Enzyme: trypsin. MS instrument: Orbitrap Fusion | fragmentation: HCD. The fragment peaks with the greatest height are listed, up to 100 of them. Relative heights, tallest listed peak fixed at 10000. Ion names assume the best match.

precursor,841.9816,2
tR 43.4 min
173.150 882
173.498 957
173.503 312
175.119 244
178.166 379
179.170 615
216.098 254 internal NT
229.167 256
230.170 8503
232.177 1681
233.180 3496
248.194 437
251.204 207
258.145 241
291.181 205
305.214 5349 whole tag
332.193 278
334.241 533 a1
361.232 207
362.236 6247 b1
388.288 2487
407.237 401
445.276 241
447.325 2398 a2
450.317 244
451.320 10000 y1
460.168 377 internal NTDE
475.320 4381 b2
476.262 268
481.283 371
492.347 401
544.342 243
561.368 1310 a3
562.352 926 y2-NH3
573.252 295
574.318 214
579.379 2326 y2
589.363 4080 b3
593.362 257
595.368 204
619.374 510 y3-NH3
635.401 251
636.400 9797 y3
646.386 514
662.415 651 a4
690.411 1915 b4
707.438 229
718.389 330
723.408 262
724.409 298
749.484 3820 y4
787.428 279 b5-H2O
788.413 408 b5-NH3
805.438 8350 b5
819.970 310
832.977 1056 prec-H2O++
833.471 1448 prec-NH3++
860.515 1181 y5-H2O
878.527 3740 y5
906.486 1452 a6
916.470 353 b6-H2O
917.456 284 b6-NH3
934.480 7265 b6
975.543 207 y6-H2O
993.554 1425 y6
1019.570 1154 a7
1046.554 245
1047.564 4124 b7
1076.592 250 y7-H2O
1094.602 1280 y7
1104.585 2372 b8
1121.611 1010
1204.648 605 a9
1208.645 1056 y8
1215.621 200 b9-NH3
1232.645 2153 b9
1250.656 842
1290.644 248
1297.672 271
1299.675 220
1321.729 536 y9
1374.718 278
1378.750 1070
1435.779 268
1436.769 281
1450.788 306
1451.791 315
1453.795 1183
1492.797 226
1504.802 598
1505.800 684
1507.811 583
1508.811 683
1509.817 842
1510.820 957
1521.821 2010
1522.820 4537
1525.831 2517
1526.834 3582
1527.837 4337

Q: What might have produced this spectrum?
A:
#1 (tmtpro)-GLNTDELGQK(tmtpro): 0.99

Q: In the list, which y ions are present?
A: y1, y2, y3, y4, y5, y6, y7, y8 and y9.